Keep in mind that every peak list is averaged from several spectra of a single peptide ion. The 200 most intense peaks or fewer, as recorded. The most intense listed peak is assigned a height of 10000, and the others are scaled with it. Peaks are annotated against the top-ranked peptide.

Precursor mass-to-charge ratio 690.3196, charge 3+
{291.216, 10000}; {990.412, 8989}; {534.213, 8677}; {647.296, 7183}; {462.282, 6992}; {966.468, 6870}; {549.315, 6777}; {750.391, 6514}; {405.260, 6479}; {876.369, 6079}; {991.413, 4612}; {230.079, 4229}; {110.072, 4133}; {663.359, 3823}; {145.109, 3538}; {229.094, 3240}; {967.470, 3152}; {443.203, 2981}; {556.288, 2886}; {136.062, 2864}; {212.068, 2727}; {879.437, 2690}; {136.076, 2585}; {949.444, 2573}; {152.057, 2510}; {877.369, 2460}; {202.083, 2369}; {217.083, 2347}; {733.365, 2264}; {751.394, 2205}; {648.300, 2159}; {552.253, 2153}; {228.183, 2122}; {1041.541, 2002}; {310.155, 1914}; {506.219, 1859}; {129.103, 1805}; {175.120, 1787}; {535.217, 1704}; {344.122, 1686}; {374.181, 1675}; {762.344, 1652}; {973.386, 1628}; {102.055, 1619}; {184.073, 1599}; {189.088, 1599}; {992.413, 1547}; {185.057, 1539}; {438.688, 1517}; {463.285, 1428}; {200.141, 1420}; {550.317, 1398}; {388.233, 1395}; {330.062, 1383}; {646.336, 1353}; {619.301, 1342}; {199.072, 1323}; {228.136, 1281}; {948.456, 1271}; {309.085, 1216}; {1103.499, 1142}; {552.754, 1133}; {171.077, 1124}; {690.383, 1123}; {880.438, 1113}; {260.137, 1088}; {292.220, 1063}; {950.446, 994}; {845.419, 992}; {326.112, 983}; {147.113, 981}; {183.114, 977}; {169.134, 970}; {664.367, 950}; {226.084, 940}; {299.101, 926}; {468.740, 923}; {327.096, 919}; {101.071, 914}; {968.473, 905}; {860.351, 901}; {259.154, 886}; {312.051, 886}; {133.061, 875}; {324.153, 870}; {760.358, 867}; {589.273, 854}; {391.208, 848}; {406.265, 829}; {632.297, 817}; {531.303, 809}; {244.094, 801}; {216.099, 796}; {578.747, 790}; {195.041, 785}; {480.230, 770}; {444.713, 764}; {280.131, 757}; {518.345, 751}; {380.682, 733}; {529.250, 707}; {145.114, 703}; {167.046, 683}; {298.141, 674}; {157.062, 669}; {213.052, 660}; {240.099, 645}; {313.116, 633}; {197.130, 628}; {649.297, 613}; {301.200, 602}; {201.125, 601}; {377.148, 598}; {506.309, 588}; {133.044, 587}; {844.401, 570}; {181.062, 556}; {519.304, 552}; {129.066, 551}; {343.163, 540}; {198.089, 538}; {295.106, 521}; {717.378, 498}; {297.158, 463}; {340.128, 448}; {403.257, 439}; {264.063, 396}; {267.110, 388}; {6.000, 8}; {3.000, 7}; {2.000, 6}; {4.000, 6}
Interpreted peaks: 291.216: y1, 405.260: y2, 462.282: y3, 549.315: y4, 663.359: y5, 750.391: y6, 879.437: y7, 966.468: y8, 260.137: b1, 374.181: b2, 534.213: b3, 647.296: b4, 876.369: b6, 990.412: b7, 1103.499: b8, 388.233: y2-NH3, 531.303: y4-H2O, 646.336: y5-NH3, 733.365: y6-NH3, 948.456: y8-H2O, 949.444: y8-NH3, 973.386: b7-NH3, 506.219: a3, 619.301: a4, 183.114: IS-H2O internal, 184.073: SN-H2O internal, 189.088: SE-CO internal, 199.072: SE-H2O internal, 200.141: IN-CO internal, 201.125: IS internal, 202.083: SN internal, 217.083: SE internal, 228.136: IN internal, 230.079: ND internal, 343.163: IND internal, 344.122: NDN internal, 102.055: imm E, 133.044: imm C(cam), 145.109: cleaved tag, 292.220: y1 isotope, 406.265: y2 isotope, 463.285: y3 isotope, 535.217: b3 isotope, 550.317: y4 isotope, 648.300: b4 isotope, 649.297: b4 2nd isotope, 664.367: y5 isotope, 751.394: y6 isotope, 877.369: b6 isotope, 880.438: y7 isotope, 950.446: y8-NH3 isotope, 967.470: y8 isotope, 968.473: y8 2nd isotope, 991.413: b7 isotope, 992.413: b7 2nd isotope
Sequences that fit:
  [iTRAQ4plex]-DNC[Carbamidomethyl]INDNISESNSGNK[iTRAQ4plex], very high
Mods: an iTRAQ 4-plex tag on the N-terminus, carbamidomethylation on C3 and an iTRAQ 4-plex tag on K16 | Elemental formula: C75[13C]6H133N25[15N]2O34S | Matched intensity: 65%

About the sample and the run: Sample organism: Plasmodium falciparum. Ions fragmented via HCD.